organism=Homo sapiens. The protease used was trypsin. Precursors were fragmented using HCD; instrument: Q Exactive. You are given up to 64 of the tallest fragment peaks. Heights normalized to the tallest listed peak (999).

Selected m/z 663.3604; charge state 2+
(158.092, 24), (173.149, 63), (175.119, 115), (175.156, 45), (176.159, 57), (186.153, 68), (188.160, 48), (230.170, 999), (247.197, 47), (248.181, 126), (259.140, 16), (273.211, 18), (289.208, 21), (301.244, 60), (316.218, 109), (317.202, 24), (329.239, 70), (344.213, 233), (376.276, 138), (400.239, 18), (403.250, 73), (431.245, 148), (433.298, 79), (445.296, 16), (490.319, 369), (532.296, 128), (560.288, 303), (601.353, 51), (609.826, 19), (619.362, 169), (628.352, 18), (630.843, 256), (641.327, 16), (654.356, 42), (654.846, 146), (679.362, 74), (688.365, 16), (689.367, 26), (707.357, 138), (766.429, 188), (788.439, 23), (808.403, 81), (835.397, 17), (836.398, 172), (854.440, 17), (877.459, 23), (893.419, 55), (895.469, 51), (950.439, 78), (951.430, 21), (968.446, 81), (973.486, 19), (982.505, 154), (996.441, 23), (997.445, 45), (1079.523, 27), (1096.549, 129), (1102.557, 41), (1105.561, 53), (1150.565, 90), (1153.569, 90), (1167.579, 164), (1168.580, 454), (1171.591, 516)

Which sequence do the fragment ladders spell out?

The precursor ion at m/z 663.3604 carries charge 2+, so its neutral mass is 1324.706 Da.

y ions, from the C-terminus, starting at water plus a proton (19.018):
y1 376.276: +357.258 = K(+229.16)
y2 433.298: +57.022 = G
y3 490.319: +57.021 = G
y4 619.362: +129.043 = E
y5 766.429: +147.067 = F
y6 895.469: +129.040 = E
y7 982.505: +87.036 = S
Going from the last y ion to the whole peptide (MH+): 343.21 = N with the terminal +229.16

b series, read from the N-terminus, starting from a proton (1.007):
b1 344.213: +343.206 = N with the terminal +229.16
b2 431.245: +87.032 = S
b3 560.288: +129.043 = E
b4 707.357: +147.069 = F
b5 836.398: +129.041 = E
b6 893.419: +57.021 = G
b7 950.439: +57.020 = G
Mass difference, last b ion to MH+ minus H2O: 357.26 = K(+229.16)

The sequence assigned to this spectrum is [+229.1629]-NSEFEGGK[+229.1629], and its computed mass is 1324.703 Da.

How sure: very high, 99%
Matched peaks:
  230.170 tag ion
  490.319 y3+
  560.288 b3+
  344.213 b1+
  766.429 y5+
  836.398 b5+
  619.362 y4+
  982.505 y7+
  431.245 b2+
  654.846 precursor-NH3++
  376.276 y1+
  707.357 b4+
  532.296 a3+
  316.218 a1+
  808.403 a5+
  433.298 y2+
  950.439 b7+
  679.362 a4+
  403.250 a2+
  893.419 b6+
  601.353 y4-H2O+
  895.469 y6+
  654.356 precursor-H2O++
  877.459 y6-H2O+